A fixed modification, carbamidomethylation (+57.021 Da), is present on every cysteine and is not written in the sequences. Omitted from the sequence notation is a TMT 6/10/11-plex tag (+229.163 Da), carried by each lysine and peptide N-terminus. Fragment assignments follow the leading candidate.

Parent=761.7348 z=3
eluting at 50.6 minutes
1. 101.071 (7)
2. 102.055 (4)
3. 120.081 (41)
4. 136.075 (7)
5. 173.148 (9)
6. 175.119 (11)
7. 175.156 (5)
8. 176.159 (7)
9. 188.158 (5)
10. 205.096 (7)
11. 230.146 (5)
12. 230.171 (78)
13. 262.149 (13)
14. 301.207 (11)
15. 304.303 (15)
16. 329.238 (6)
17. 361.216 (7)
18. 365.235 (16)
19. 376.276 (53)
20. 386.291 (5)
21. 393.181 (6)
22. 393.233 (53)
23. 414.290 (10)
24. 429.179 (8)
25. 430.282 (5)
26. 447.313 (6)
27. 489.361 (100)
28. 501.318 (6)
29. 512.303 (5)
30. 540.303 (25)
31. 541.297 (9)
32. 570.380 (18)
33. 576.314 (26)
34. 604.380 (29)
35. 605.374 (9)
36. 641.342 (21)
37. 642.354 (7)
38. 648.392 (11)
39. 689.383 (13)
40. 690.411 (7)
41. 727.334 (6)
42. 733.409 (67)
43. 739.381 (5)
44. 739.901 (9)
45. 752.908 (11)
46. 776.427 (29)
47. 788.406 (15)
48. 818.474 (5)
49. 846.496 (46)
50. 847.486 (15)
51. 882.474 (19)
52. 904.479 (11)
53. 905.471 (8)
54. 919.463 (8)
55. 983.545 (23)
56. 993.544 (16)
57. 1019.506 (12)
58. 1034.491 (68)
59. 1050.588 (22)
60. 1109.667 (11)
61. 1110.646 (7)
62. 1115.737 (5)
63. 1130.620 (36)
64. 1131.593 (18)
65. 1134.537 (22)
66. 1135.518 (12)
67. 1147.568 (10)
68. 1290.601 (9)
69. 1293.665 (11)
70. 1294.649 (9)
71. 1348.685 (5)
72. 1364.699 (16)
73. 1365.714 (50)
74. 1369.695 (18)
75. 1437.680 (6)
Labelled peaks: y1 +R at 175.12 | y2 +S at 262.15 | y3 +V at 361.22 | y5 +SQ at 576.31 | y6 +L at 689.38 | y7 +S at 776.43 | y8 +Q at 904.48 | y9 +D at 1019.51 | y10 +D at 1134.54 | y13 +FGV at 1437.68 | b1 +V at 329.24 | b4 +FQE at 733.41 | b5 +I at 846.50 | b6 +F at 993.54 | b7 +G at 1050.59 | imm(Q) at 101.07 | imm(E) at 102.06 | imm(F) at 120.08 | cleaved tag at 230.17
First choice: VFQEIFGVDDQSLSQVSR (very strong)
Modified residues: only the fixed ones
Calculated monoisotopic mass: 2282.1746 Da
Backbone bonds with an ion: 14 of 17
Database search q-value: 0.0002
Observed mass: 2282.183 Da

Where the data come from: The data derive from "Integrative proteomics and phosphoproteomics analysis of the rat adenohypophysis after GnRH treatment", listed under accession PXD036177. The sample is from Rattus norvegicus. Sample conditions: material: adenohypophysis; multiplexed conditions: negative control and GnRH (gonadorelin) treated. Protein digestion was performed with trypsin. Fragmentation was carried out by HCD, with Q Exactive HF as the instrument.